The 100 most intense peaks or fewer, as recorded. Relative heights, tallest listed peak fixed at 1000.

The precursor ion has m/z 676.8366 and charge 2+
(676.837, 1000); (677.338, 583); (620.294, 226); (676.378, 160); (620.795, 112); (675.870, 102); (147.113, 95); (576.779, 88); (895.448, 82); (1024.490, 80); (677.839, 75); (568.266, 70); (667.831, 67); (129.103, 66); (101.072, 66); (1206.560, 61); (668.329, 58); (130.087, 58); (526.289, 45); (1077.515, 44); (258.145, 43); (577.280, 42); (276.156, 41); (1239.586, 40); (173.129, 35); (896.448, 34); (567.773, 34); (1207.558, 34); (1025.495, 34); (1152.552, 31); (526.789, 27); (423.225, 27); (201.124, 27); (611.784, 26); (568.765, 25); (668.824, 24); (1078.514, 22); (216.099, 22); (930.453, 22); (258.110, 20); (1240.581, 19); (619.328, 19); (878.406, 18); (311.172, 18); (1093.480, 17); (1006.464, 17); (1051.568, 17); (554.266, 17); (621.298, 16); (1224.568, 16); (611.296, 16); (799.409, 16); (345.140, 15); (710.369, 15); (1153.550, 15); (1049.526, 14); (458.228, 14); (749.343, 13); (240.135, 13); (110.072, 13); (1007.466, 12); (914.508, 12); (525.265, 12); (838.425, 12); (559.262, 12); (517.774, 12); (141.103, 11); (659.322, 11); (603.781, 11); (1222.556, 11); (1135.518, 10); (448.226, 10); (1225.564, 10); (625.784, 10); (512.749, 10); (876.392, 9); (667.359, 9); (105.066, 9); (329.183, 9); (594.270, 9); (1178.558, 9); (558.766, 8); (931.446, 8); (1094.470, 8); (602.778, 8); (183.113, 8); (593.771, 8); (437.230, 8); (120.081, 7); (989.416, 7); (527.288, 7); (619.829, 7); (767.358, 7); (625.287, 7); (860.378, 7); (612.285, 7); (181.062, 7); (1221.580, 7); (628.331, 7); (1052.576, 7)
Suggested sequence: ISQEGQRMFEK, high, 99%
Modifications: none
Theoretical neutral mass: 1351.6554 Da
Mass error: +2.4 ppm
Share of listed intensity explained: 83%
Source protein: Trifunctional enzyme subunit alpha, mitochondrial (Hadha, Q8BMS1)
Position in protein: 119-129
Taxon: Mus musculus
Order not fixed by the main ion series: none
Peak identities:
ion	m/z
p^2	676.837
p^2 M+1	677.338
y10^2	620.294
y10^2 M+1	620.795
y1	147.113
y9^2	576.779
y7	895.448
y8	1024.490
p^2 M+2	677.839
y9-17^2	568.266
p-18^2	667.831
y1-18	129.103
imm. Q	101.072
b10	1206.560
p-18^2 M+1	668.329
y1-17	130.087
b9	1077.515
y2-18	258.145
y9^2 M+1	577.280
y2	276.156
y10	1239.586
a2	173.129
y7 M+1	896.448
y9-18^2	567.773
b10 M+1	1207.558
y8 M+1	1025.495
y9	1152.552
y3	423.225
b2	201.124
y10-17^2	611.784
y9-17^2 M+1	568.765
b9 M+1	1078.514
int. SQ	216.099
b8	930.453
int. QE	258.110
y10 M+1	1240.581
b3-18	311.172
y4	554.266
y10^2 M+2	621.298
b7	799.409
int. SQE	345.140
y5	710.369
y9 M+1	1153.550
a9	1049.526
b4	458.228
y6	838.425
b10^2	603.781
y10-17	1222.556
y9-17	1135.518
y7^2	448.226
y8^2	512.749
b3	329.183
a10	1178.558
b2-18	183.113
imm. F	120.081
y10-17^2 M+1	612.285
y10-18	1221.580

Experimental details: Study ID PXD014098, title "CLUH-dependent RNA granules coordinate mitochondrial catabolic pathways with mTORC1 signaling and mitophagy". Species: Mus musculus. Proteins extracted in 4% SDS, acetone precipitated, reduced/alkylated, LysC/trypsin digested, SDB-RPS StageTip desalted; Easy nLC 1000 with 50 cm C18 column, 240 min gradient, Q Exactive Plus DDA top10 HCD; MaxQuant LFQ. Sample conditions: material: primary hepatocytes; genotype: liver-specific Cluh knockout. The proteins had been digested by trypsin. Fragmentation = HCD.